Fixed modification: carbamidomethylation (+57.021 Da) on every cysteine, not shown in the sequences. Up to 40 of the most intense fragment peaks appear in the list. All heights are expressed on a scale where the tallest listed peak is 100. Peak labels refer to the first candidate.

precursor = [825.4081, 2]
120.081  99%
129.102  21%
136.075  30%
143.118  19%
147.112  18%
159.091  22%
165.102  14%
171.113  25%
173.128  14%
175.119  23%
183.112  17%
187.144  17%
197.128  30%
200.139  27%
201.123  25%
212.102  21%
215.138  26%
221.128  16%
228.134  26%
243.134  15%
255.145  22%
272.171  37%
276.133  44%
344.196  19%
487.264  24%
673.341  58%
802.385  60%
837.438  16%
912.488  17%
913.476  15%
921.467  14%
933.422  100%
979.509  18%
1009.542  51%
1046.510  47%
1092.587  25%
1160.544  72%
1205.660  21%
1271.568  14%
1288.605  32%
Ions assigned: 175.119 y1 +R | 272.171 y2 +P | 487.264 y4 +TN | 673.341 y5 +W | 802.385 y6 +E | 933.422 y7 +M | 1046.510 y8 +L | 1160.544 y9 +N | 1288.605 y10 +Q | 215.138 b2 +LT | 255.145 y2-17 | 1271.568 y10-17 | 197.128 b2-18 | 344.196 b3-18 | 187.144 a2 | 200.139 int(NL-28) | 212.102 int(NP) | 228.134 int(NL) | 276.133 int(FQ) | 120.081 imm F | 159.091 imm W
Possible identities: {"LTFQNLMEWTNPR": "confident, 99%"}
Chemical formula: C74H112N20O21S
Precursor error: -0.9 ppm
Organism: Homo sapiens
Order taken from the database: L1-T2, T10-N11

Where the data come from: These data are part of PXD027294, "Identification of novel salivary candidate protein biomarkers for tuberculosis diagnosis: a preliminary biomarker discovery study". Source species: Homo sapiens. Saliva from people presenting with symptoms suggestive of tuberculosis was profiled by label-free shotgun proteomics to find candidate diagnostic protein biomarkers. Eleven confirmed TB cases were age-matched with eleven patients with other respiratory diseases, and pooled TB and non-TB samples were also run. Conditions of this sample: material: saliva. The protease here was trypsin. The spectra come from Q Exactive, and fragmentation was by HCD.